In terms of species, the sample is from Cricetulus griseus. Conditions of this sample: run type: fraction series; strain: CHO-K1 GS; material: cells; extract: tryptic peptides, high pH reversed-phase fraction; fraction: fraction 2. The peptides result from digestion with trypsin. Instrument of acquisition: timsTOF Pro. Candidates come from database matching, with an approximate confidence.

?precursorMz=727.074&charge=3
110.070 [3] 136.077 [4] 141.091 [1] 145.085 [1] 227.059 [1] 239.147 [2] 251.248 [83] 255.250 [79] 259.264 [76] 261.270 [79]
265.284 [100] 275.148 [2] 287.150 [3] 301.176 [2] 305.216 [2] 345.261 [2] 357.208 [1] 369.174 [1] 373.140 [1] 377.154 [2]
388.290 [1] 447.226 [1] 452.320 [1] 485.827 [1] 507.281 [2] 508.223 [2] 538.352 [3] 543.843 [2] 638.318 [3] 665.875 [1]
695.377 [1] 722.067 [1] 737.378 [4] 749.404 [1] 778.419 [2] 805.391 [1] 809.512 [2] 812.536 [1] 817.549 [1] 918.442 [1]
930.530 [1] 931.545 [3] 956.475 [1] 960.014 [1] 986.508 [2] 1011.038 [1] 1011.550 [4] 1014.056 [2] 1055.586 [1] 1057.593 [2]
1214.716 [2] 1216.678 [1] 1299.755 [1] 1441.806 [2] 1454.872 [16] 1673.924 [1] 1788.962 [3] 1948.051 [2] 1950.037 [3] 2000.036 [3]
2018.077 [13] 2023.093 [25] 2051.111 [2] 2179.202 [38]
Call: (+304.21)-SDMVIDEDK(+304.21)SK(+304.21)
Chance of being right: 0.65
Identified fragments:
2179.202	p+
737.378	b4+
638.318	b3+
538.352	y2+
305.216	tag ion
507.281	b2+
1214.716	y5+
485.827	y3++